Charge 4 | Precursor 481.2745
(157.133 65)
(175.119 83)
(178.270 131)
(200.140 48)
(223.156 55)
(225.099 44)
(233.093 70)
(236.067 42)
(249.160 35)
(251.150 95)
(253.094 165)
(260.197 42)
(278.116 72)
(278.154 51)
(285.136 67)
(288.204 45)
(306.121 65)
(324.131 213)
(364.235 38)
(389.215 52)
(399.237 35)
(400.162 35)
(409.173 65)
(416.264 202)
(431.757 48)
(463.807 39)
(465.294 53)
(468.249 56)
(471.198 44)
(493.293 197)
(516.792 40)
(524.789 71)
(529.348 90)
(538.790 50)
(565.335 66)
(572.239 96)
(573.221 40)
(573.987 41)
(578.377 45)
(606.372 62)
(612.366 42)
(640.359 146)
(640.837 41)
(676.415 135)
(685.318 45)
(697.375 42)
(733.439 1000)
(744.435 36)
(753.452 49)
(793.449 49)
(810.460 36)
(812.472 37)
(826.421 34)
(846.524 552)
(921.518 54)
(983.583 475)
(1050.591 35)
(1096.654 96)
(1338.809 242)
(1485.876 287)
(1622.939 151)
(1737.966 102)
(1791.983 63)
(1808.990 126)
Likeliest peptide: LADHFGGKLHLGFIQIR [high]
Mods: none; Chemical formula: C90H140N26O21; Theoretical neutral mass: 1921.0686 Da; Mass error: +0.1 ppm; Explained intensity: 69%; Residues the ladder does not order: G6-K8
What each peak is:
(157.133 65) <a2>
(175.119 83) <y1>
(178.270 131) <unknown>
(200.140 48) <unknown>
(223.156 55) <int LH-CO>
(225.099 44) <int DH-CO>
(233.093 70) <unknown>
(236.067 42) <unknown>
(249.160 35) <unknown>
(251.150 95) <int LH>
(253.094 165) <int DH>
(260.197 42) <unknown>
(278.116 72) <unknown>
(278.154 51) <unknown>
(285.136 67) <int HF>
(288.204 45) <y2>
(306.121 65) <unknown>
(324.131 213) <int ADH>
(364.235 38) <int LHL>
(389.215 52) <unknown>
(399.237 35) <y3-NH3>
(400.162 35) <int DHF>
(409.173 65) <unknown>
(416.264 202) <y3>
(431.757 48) <unknown>
(463.807 39) <unknown>
(465.294 53) <unknown>
(468.249 56) <unknown>
(471.198 44) <int ADHF>
(493.293 197) <unknown>
(516.792 40) <unknown>
(524.789 71) <unknown>
(529.348 90) <y4>
(538.790 50) <b10++>
(565.335 66) <unknown>
(572.239 96) <unknown>
(573.221 40) <unknown>
(573.987 41) <unknown>
(578.377 45) <unknown>
(606.372 62) <unknown>
(612.366 42) <unknown>
(640.359 146) <unknown>
(640.837 41) <unknown>
(676.415 135) <y5>
(685.318 45) <unknown>
(697.375 42) <b13++>
(733.439 1000) <y6>
(744.435 36) <unknown>
(753.452 49) <unknown>
(793.449 49) <unknown>
(810.460 36) <unknown>
(812.472 37) <unknown>
(826.421 34) <b8>
(846.524 552) <y7>
(921.518 54) <unknown>
(983.583 475) <y8>
(1050.591 35) <unknown>
(1096.654 96) <y9>
(1338.809 242) <y12>
(1485.876 287) <y13>
(1622.939 151) <y14>
(1737.966 102) <y15>
(1791.983 63) <y16-NH3>
(1808.990 126) <y16>

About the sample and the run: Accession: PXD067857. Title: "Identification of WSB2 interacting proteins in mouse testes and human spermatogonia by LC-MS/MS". Species listed for the study: Homo sapiens and Mus musculus. Experimental condition: material: testis lysate; treatment: control IgG pull-down. Proteins were digested with trypsin. The data come from Orbitrap Fusion Lumos. Charge deconvolution was applied to those fragments whose charge was readable.